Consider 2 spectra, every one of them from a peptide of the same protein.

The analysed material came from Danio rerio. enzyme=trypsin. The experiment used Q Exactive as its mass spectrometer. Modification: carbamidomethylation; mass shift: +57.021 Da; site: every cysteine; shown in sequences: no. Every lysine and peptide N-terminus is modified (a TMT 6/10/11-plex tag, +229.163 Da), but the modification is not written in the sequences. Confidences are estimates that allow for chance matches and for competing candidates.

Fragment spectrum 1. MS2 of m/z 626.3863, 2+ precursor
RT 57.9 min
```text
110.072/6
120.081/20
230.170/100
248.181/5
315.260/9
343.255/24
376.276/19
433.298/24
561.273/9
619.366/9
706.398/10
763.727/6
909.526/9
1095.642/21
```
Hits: {"LFESIGK": "very high"}
Annotated peaks:
m/z 120.08: Imm-F
m/z 230.17: cleaved tag
m/z 315.26: a1
m/z 343.26: b1
m/z 376.28: y1
m/z 433.30: y2
m/z 619.37: b3
m/z 706.40: b4
m/z 909.53: y6

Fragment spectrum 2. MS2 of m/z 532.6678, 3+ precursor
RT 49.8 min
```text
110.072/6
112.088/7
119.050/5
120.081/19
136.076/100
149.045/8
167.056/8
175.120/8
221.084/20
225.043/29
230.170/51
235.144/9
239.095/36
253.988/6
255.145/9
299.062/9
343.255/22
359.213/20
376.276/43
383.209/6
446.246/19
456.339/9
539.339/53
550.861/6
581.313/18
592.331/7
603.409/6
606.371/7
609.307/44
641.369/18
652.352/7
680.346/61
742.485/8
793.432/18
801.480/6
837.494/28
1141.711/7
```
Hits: {"ILFRPVAGQLPR": "very high"}
Annotated peaks:
m/z 112.09: Imm-R-NH3
m/z 120.08: Imm-F
m/z 175.12: y1
m/z 230.17: cleaved tag
m/z 255.15: y2-NH3
m/z 343.26: b1
m/z 456.34: b2
m/z 603.41: b3
m/z 606.37: b9++
m/z 641.37: y6
m/z 742.49: b4-NH3
m/z 837.49: y8

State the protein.
Prohibitin 1 isoform X1 (phb, A0AC58IDC6).

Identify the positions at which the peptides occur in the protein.
LFESIGK (4-10), ILFRPVAGQLPR (93-104).

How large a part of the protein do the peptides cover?
Coverage 7% (19/271 residues).